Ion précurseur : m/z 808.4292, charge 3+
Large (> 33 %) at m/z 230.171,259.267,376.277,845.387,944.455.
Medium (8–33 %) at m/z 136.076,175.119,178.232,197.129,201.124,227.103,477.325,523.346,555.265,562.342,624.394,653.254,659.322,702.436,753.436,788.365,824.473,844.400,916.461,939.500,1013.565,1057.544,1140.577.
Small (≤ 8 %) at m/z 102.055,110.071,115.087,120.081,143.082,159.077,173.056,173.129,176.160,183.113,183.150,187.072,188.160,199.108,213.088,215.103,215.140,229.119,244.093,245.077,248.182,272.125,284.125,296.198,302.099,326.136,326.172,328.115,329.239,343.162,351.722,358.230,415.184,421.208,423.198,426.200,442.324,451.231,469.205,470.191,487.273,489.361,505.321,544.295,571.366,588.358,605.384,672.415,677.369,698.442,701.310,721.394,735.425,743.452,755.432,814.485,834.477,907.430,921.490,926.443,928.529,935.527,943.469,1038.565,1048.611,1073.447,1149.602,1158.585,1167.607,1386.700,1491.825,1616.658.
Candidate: (tmt)-QEGNEGVLTVEVDAETFK(tmt), 99%
PTMs: a TMT 6/10/11-plex tag on the N-terminus and a TMT 6/10/11-plex tag on K18
Error: +1.0 ppm
Intensity explained: 30%
Cleavages seen: 13 of 17
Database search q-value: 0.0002
Taxon: Bacillus subtilis
Observed mass: 2422.266 Da
Explained peaks: 102.055: immonium E, 120.081: immonium F, 230.171: intact tag, 358.230: b1+, 376.277: y1+, 415.184: internal EVDA, 487.273: b2+, 523.346: y2+, 544.295: b3+, 624.394: y3+, 735.425: y4-H2O+, 753.436: y4+, 824.473: y5+, 844.400: b6+, 921.490: y6-H2O+, 926.443: b7-NH3+, 939.500: y6+, 943.469: b7+, 1038.565: y7+, 1140.577: b9-NH3+, 1149.602: y8-H2O+, 1167.607: y8+

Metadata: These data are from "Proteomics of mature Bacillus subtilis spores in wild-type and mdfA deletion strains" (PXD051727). Derived from Bacillus subtilis PY79. Conditions of this sample: strain: PY79; material: mature spores; extract: high pH reversed-phase peptide fraction; fraction: 1. Enzyme: trypsin. Instrument of acquisition: Orbitrap Fusion.